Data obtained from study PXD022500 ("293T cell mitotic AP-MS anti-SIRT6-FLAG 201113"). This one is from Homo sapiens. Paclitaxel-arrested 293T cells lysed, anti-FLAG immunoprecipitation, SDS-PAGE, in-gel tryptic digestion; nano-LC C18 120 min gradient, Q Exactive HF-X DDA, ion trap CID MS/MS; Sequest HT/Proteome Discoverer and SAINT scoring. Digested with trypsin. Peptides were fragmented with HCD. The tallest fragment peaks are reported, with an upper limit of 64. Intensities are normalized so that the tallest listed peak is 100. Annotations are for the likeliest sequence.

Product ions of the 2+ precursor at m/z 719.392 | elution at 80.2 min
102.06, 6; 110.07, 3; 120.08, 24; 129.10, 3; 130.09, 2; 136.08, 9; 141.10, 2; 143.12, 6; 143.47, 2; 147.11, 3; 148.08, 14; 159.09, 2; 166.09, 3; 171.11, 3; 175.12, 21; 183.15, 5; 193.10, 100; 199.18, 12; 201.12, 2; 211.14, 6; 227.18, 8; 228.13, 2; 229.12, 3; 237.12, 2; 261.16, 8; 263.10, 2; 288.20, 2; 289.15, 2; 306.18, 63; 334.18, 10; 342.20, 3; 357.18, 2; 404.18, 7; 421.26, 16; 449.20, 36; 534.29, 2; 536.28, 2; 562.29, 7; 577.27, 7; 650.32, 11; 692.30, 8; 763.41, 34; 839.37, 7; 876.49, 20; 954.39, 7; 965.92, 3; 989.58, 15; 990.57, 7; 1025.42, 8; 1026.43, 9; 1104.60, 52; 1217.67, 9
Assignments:
mz,ion
175.12,y1 +R
421.26,y3 +FV
536.28,y4 +D
650.32,y5 +N
763.41,y6 +L
876.49,y7 +I
989.58,y8 +L
1104.60,y9 +D
334.18,b2 +(+57.02)-YL
449.20,b3 +D
562.29,b4 +L
193.10,a1
306.18,a2
534.29,a4
199.18,int(LI-CO)
201.12,int(LD-CO)
227.18,int(LI)
228.13,int(LN)
229.12,int(LD)
263.10,int(DF)
342.20,int(LDL)
120.08,Imm-F
136.08,Imm-Y
Plausible peptides: {"(+57.02)-YLDLILNDFVR": "leaning, 70%"}
Measured neutral mass: 1436.769 Da